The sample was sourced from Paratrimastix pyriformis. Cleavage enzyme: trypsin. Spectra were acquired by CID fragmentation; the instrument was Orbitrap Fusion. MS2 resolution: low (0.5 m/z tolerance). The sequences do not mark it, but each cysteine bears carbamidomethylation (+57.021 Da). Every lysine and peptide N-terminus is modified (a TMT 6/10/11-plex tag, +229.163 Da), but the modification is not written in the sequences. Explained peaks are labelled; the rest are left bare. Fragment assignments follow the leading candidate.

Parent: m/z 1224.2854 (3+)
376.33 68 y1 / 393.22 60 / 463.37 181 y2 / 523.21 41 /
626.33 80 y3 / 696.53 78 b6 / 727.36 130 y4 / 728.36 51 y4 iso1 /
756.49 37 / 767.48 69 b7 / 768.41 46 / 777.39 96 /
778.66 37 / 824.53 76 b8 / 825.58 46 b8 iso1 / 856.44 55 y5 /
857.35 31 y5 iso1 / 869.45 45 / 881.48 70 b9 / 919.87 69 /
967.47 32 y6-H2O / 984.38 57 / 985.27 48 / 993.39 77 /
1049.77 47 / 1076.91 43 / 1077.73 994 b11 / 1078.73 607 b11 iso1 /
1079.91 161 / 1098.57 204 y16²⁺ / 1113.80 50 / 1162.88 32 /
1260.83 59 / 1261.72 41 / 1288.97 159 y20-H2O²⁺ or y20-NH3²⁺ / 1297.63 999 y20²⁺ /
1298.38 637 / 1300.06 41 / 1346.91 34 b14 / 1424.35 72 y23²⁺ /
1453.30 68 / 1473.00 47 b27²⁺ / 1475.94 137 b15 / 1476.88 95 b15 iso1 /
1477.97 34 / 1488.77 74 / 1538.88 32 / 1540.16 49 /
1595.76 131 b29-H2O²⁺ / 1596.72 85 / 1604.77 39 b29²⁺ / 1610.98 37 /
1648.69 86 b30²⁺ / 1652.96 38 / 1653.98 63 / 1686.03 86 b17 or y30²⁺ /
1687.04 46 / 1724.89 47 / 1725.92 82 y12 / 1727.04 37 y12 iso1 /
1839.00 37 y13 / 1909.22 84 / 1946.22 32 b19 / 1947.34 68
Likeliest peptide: APLGGAAGGPVPGDEPLFLGEDYFEQ(deam)ETYSK [60%]